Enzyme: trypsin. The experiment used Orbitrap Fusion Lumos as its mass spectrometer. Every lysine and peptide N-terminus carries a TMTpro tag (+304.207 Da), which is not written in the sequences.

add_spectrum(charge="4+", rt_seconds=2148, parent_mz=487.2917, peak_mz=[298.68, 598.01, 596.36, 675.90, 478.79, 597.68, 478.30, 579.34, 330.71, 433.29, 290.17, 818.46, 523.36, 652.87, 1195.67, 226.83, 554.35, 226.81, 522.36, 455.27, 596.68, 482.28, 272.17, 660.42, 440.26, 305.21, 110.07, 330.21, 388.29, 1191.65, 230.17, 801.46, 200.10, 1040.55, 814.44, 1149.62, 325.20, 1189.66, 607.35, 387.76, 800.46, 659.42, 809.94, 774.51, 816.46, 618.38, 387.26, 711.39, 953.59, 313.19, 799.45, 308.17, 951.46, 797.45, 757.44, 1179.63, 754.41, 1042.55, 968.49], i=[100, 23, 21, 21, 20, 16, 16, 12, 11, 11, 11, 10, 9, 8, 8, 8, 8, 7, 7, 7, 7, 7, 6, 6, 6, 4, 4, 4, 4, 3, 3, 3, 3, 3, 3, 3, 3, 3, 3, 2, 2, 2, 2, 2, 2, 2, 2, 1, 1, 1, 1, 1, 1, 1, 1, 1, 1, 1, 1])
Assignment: QKLEQDPARPR, 0.99
Modifications: only the fixed ones; Formula: C72[13C]14H146N22[15N]4O24; Theoretical neutral mass: 1945.1354 Da; Precursor mass error: +1.2 ppm; Share of listed intensity explained: 47%; Backbone bonds with an ion: 7 of 10; Measured neutral mass: 1945.138 Da
Assignments: 272.17: y2, 290.17: y5-17^2, 298.68: y5^2, 305.21: whole tag, 325.20: int. PAR, 433.29: b2^2, 482.28: y4-17, 554.35: b4^2, 579.34: y5-17, 596.36: y5, 618.38: b5^2, 675.90: b6^2, 711.39: y6, 757.44: y10^2, 951.46: y8-17, 968.49: y8